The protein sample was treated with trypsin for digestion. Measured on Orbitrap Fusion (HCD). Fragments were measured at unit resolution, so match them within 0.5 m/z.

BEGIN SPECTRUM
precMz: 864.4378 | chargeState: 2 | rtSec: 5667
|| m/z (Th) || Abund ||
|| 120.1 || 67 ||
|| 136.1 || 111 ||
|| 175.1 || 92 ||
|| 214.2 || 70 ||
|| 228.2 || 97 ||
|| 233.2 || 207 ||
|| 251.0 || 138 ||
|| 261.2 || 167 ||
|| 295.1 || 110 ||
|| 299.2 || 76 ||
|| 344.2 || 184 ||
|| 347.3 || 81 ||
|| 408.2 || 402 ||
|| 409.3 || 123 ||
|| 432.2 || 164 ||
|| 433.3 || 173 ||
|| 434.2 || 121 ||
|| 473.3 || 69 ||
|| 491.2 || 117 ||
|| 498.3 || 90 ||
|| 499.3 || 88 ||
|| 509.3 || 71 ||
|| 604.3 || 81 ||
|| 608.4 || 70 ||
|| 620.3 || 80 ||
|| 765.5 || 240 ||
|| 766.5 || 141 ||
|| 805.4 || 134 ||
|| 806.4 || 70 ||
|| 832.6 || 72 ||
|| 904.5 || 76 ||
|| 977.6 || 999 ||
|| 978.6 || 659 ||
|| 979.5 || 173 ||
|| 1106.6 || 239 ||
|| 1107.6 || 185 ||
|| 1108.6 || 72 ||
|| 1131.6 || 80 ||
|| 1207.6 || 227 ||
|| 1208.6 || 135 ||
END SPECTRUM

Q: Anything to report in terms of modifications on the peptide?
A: Affirmative: oxidation on M3.

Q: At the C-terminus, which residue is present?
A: R, that is, arginine.

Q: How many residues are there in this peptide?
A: 15 residues long.

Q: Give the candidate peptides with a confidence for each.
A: IFM(+15.99)ITEPDGTFITAR (prob. 99%)

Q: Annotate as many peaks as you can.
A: {"imm. F": 120.1, "y1": 175.1, "y2-H2O": 228.2, "a2": 233.2, "b2": 261.2, "y3": 347.3, "b3": 408.2, "b3 M+1": 409.3, "b5-H2O": 604.3, "y7": 765.5, "y7 M+1": 766.5, "y9": 977.6, "y9 M+1": 978.6, "y10": 1106.6, "y10 M+1": 1107.6, "y11": 1207.6, "y11 M+1": 1208.6}